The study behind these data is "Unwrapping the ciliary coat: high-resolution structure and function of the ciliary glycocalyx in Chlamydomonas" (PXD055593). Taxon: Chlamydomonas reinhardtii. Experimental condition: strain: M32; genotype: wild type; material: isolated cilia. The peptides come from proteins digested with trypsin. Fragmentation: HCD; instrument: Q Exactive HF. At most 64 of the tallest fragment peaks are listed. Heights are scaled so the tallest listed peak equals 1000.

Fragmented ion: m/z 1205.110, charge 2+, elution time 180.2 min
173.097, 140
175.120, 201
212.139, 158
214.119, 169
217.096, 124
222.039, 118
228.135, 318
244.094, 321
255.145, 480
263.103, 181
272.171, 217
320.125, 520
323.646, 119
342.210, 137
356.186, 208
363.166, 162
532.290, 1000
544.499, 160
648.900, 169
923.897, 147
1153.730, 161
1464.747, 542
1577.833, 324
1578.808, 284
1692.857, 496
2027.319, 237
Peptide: FDGALNVDITEFQTNLVPYPR
Chance of being right: 0.90
PTMs: none | Chemical formula: C110H165N27O34 | Matched intensity: 67%
Matched peaks:
173.097, 140 "?"
175.120, 201 "y1+"
212.139, 158 "?"
214.119, 169 "int. NV"
217.096, 124 "?"
222.039, 118 "?"
228.135, 318 "int. LN"
244.094, 321 "int. DGA"
255.145, 480 "y2-NH3+"
263.103, 181 "b2+"
272.171, 217 "y2+"
320.125, 520 "b3+"
323.646, 119 "?"
342.210, 137 "?"
356.186, 208 "?"
363.166, 162 "?"
532.290, 1000 "y4+"
544.499, 160 "?"
648.900, 169 "?"
923.897, 147 "?"
1153.730, 161 "?"
1464.747, 542 "y12+"
1577.833, 324 "y13+"
1578.808, 284 "?"
1692.857, 496 "y14+"
2027.319, 237 "?"